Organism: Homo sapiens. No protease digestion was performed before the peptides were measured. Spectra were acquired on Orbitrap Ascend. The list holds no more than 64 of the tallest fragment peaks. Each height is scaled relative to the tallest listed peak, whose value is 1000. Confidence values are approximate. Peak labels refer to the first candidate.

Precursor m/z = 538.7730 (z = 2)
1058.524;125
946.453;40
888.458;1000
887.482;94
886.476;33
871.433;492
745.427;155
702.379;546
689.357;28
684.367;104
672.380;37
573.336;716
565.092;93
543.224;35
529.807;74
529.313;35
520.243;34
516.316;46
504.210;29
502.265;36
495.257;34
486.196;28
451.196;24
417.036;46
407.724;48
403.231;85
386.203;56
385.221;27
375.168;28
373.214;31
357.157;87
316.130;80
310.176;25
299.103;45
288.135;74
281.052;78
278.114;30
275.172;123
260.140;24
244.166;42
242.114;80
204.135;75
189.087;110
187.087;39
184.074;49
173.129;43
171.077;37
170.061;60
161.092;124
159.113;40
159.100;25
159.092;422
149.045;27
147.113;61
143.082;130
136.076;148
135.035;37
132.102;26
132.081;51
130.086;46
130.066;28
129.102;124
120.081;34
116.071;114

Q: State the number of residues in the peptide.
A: 10 residues long.

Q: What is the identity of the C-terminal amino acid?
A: That is lysine (K).

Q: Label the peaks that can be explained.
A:
147.113 y1 +K
204.135 y2 +G
275.172 y3 +A
403.231 y4 +Q
516.316 y5 +I
573.336 y6 +G
702.379 y7 +E
888.458 y8 +W
495.257 y9++ +T
189.087 b2 +ST
375.168 b3 +W
504.210 b4 +E
129.102 y1-H2O
130.086 y1-NH3
385.221 y4-H2O
386.203 y4-NH3
684.367 y7-H2O
871.433 y8-NH3
171.077 b2-H2O
357.157 b3-H2O
486.196 b4-H2O
543.224 b5-H2O
161.092 a2
260.140 TW-CO internal
288.135 TW internal
316.130 WE internal
159.092 Imm-W

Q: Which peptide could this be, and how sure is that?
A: STWEGIQAGK
Posterior probability: 99%

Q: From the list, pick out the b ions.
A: b2, b3 and b4.

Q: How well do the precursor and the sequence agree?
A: The deviation from the calculated m/z of 538.7722 is +1.5 ppm.